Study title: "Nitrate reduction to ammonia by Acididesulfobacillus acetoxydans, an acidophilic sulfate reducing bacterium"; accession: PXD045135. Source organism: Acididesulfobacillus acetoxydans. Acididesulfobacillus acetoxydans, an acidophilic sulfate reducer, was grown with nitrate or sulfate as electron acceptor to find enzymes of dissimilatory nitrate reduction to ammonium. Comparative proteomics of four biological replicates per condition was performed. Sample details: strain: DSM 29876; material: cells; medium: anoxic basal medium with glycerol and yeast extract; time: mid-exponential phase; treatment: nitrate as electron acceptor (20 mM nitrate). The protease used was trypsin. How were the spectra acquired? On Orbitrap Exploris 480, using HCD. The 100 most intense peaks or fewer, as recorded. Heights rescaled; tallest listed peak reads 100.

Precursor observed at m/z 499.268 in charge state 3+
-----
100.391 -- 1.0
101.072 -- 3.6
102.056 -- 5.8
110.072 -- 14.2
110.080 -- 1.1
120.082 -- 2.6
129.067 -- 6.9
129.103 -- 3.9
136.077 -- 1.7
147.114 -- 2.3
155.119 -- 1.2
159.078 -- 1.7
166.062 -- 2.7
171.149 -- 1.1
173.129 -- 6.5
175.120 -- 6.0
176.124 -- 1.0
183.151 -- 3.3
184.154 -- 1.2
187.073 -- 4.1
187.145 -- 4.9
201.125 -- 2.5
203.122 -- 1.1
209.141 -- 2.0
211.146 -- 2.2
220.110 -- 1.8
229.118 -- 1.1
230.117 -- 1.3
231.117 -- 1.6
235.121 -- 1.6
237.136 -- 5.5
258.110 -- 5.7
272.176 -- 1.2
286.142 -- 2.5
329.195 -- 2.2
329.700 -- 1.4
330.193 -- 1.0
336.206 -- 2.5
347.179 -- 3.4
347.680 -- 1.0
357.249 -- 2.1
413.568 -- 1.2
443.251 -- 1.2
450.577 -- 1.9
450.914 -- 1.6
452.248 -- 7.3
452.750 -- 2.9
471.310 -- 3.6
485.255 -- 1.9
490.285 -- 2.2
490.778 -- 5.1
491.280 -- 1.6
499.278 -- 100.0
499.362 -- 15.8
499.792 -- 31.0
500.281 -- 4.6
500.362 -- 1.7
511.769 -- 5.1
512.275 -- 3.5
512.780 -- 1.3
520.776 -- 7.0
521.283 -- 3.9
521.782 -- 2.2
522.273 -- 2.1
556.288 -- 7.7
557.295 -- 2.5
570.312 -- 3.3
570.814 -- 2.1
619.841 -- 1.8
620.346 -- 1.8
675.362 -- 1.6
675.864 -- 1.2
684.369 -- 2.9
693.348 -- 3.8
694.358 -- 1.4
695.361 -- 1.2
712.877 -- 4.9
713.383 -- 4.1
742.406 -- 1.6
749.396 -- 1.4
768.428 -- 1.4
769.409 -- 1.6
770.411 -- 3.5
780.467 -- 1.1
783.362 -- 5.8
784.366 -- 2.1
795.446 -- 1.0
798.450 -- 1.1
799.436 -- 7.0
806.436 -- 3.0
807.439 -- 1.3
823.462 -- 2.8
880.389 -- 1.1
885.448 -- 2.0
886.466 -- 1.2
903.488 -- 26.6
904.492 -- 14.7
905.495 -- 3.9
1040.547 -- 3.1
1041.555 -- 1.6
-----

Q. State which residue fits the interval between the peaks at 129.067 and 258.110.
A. A difference of 129.043 is observed; it matches glutamate (E), residue mass 129.043.

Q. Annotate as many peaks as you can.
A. 101.072 a2, 102.056 immonium E, 110.072 immonium H, 120.082 immonium F, 129.067 b2, 136.077 immonium Y, 159.078 internal GE-28, 175.120 y1, 176.124 y1 isotope, 183.151 internal PL-28, 187.073 internal GE, 201.125 internal EV-28, 209.141 internal VH-28, 211.146 internal PL, 229.118 internal EV, 230.117 a3, 235.121 internal HP, 237.136 internal VH, 258.110 b3, 286.142 internal GEV, 336.206 internal VVH, 347.179 y5^2+, 347.680 y5^2+ isotope, 413.568 y10^3+, 452.248 y7^2+, 452.750 y7^2+ isotope, 485.255 y3, 520.776 y8^2+, 556.288 y4, 557.295 y4 isotope, 570.312 y9^2+, 570.814 y9^2+ isotope, 619.841 y10^2+, 620.346 y10^2+ isotope, 675.362 y11-18^2+, 675.864 y11-18^2+ isotope, 684.369 y11^2+, 693.348 y5, 694.358 y5 isotope, 695.361 y5 2nd isotope, 712.877 y12^2+, 713.383 y12^2+ isotope, 806.436 y6, 807.439 y6 isotope, 886.466 y7-17, 903.488 y7, 904.492 y7 isotope, 905.495 y7 2nd isotope, 1040.547 y8, 1041.555 y8 isotope

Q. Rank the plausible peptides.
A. AGEVVHPLHAFYR - very high